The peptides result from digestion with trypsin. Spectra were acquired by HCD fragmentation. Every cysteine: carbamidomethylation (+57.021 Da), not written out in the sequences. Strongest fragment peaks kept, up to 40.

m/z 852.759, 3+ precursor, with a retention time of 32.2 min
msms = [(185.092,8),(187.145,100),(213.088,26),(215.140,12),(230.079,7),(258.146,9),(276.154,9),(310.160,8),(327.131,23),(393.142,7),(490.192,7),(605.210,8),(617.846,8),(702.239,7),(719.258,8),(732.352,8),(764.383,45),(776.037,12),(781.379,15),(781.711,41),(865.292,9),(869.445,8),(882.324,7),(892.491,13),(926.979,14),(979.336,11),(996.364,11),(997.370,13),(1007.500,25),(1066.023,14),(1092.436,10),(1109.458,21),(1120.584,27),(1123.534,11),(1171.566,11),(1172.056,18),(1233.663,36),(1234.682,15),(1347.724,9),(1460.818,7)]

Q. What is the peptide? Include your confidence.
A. TLPDNYDNYNILIDKPEYVEK
Assignment confidence: very high, 99%
Also possible: none in contention

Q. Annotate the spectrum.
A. 276.154 = y2; 764.383 = y6; 892.491 = y7; 1007.500 = y8; 1120.584 = y9; 1233.663 = y10; 1460.818 = y12; 869.445 = y14^2; 926.979 = y15^2; 1171.566 = y19^2; 781.379 = y19^3; 215.140 = b2; 258.146 = y2-H2O; 187.145 = a2; 185.092 = int(PD-CO); 213.088 = int(PD); 230.079 = int(DN); 327.131 = int(PDN); 393.142 = int(DNY); 490.192 = int(PDNY); 719.258 = int(PDNYDN)